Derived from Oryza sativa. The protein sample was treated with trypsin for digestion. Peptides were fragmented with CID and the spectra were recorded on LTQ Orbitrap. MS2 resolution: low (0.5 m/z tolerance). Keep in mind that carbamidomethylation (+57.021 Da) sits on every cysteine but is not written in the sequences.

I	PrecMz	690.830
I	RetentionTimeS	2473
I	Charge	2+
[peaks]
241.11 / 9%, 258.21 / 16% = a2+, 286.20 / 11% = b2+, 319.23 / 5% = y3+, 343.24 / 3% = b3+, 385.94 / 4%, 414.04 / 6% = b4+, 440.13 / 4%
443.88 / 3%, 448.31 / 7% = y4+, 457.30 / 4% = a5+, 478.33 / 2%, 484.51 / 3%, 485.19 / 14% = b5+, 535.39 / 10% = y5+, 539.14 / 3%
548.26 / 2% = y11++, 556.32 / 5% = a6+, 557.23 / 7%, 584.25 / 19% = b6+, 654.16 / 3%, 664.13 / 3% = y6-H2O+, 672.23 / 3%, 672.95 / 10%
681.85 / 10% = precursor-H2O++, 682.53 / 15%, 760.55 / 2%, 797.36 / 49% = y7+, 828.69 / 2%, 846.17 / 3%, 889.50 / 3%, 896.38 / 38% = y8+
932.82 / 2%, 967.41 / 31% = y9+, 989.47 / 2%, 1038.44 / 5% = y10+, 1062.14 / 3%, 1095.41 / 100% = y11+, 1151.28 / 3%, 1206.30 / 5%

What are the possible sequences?
WVGAAVDFSEGSR
Reliability: 99%

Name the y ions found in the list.
y3, y4, y5, y7, y8, y9, y10 and y11.

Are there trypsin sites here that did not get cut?
No missed cleavages.

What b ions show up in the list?
b2, b3, b4, b5 and b6.

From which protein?
Os05g0157200 protein (Os05g0157200, Q0DKK5), residues 11 to 23.